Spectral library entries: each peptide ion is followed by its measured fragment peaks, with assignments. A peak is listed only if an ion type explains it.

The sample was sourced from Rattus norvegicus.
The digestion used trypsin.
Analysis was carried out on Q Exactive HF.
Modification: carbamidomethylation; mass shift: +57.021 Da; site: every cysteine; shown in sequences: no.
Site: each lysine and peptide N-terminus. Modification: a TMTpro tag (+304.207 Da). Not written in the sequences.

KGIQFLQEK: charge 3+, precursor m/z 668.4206
-----
(2003.254, 100%) = precursor
(1552.935, 12%) = b8
(1423.894, 26%) = b7
(1295.831, 45%) = b6
(1267.844, 9%) = a6
(1266.743, 22%) = y8
(1182.749, 60%) = b5
(1154.754, 37%) = a5
(1096.635, 19%) = y6
(1079.613, 8%) = y6-17
(1035.680, 75%) = b4
(1007.685, 11%) = a4
(968.576, 25%) = y5
(907.622, 34%) = b3
(879.628, 25%) = a3
(821.506, 31%) = y4
(794.536, 15%) = b2
(737.516, 17%) = b1
(708.421, 42%) = y3
(691.393, 17%) = y3-17
(580.360, 41%) = y2
(562.351, 9%) = y2-18
(451.320, 99%) = y1
(305.214, 67%) = cleaved tag
(120.081, 30%) = imm(F)
-----
Match probability: 99%

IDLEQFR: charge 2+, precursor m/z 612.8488
-----
(1224.690, 100%) = precursor
(903.510, 9%) = b5
(875.513, 2%) = a5
(807.399, 9%) = y6
(790.372, 4%) = y6-17
(775.451, 19%) = b4
(747.457, 3%) = a4
(692.372, 62%) = y5
(675.346, 2%) = y5-17
(646.409, 12%) = b3
(579.289, 3%) = y4
(533.325, 22%) = b2
(486.222, 2%) = internal DLEQ
(450.246, 16%) = y3
(433.219, 3%) = y3-17
(418.298, 7%) = b1
(390.303, 4%) = a1
(371.194, 2%) = internal LEQ
(358.160, 2%) = internal DLE
(322.187, 4%) = y2
(305.214, 5%) = cleaved tag
(305.161, 7%) = y2-17
(175.119, 20%) = y1
(158.092, 8%) = y1-17
(120.081, 11%) = imm(F)
(112.087, 2%) = imm(R-17)
-----
Match probability: 90%
Runners-up: IDIEQFR 10%

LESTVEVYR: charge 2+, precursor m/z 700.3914
-----
(1399.776, 100%) = precursor
(1062.601, 5%) = b7
(982.484, 8%) = y8
(963.532, 15%) = b6
(853.441, 12%) = y7
(834.490, 6%) = b5
(816.478, 3%) = b5-18
(766.411, 2%) = y6
(735.423, 7%) = b4
(717.410, 3%) = b4-18
(665.361, 2%) = y5
(566.294, 1%) = y4
(547.341, 3%) = b2
(437.251, 9%) = y3
(418.298, 6%) = b1
(390.304, 3%) = a1
(338.182, 2%) = y2
(321.156, 5%) = y2-17
(305.214, 6%) = cleaved tag
(175.119, 14%) = y1
(158.092, 3%) = y1-17
(136.076, 6%) = imm(Y)
(112.087, 1%) = imm(R-17)
-----
Match probability: 99%

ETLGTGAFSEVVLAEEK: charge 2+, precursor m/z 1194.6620
-----
(2388.316, 100%) = precursor
(1955.060, 4%) = y16
(1937.999, 2%) = b16
(1808.959, 4%) = b15
(1740.933, 8%) = y14
(1683.917, 3%) = y13
(1679.915, 6%) = b14
(1608.880, 14%) = b13
(1582.865, 6%) = y12
(1564.863, 1%) = y12-18
(1525.839, 2%) = y11
(1495.796, 21%) = b12
(1477.784, 2%) = b12-18
(1467.799, 1%) = a12
(1454.804, 7%) = y10
(1396.728, 25%) = b11
(1378.713, 3%) = b11-18
(1368.729, 3%) = a11
(1307.739, 10%) = y9
(1297.659, 21%) = b10
(1279.650, 7%) = b10-18
(1269.668, 3%) = a10
(1220.708, 4%) = y8
(1168.616, 8%) = b9
(1150.607, 4%) = b9-18
(1091.662, 9%) = y7
(1081.585, 18%) = b8
(1053.592, 3%) = a8
(992.594, 16%) = y6
(934.516, 19%) = b7
(906.522, 3%) = a7
(893.526, 25%) = y5
(875.516, 1%) = y5-18
(863.478, 10%) = b6
(845.468, 2%) = b6-18
(806.457, 11%) = b5
(788.448, 2%) = b5-18
(780.442, 26%) = y4
(778.460, 3%) = a5
(762.430, 3%) = y4-18
(709.405, 17%) = y3
(705.409, 10%) = b4
(691.393, 2%) = y3-18
(648.388, 18%) = b3
(630.378, 2%) = b3-18
(620.393, 4%) = a3
(580.362, 15%) = y2
(562.352, 1%) = y2-18
(535.305, 14%) = b2
(517.293, 1%) = b2-18
(507.309, 1%) = a2
(451.320, 19%) = y1
(434.257, 17%) = b1
(406.262, 4%) = a1
(305.214, 9%) = cleaved tag
(120.081, 3%) = imm(F)
-----
Match probability: 99%